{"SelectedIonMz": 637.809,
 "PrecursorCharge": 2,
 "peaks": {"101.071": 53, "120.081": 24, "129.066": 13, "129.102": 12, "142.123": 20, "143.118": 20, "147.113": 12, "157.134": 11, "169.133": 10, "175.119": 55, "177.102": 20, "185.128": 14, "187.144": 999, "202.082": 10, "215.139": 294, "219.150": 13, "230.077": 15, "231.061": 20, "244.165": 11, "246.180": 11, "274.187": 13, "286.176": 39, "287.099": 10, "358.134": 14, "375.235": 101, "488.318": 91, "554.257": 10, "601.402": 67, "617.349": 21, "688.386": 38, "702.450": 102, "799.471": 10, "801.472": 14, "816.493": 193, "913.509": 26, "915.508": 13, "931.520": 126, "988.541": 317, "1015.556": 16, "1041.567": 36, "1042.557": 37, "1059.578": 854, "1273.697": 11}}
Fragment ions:
- 129.102: y1-18
- 147.113: y1
- 231.061: b2
- 246.180: y2
- 617.349: y5
- 688.386: y6
- 801.472: y7
- 915.508: y8
Best hit: DDENLALEEVK [probable]
PTMs: none
Molecular formula: C53H87N13O23
Theoretical neutral mass: 1273.6038 Da
Cleavages seen: 7 of 10
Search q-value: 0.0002
Protein: Peptide/opine/nickel ABC uptake transporter, substrate-binding protein (NVIE_016160, A0A060HK31)
Protein's organism: Nitrososphaera viennensis

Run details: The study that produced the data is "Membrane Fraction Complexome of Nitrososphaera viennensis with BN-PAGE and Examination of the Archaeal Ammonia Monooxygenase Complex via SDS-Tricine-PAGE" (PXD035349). The analysed material came from Nitrososphaera viennensis EN76. Proteolysis: trypsin. Mass spectrometer: Q Exactive HF. Fragments with a clear isotope pattern were recalculated as singly charged ions.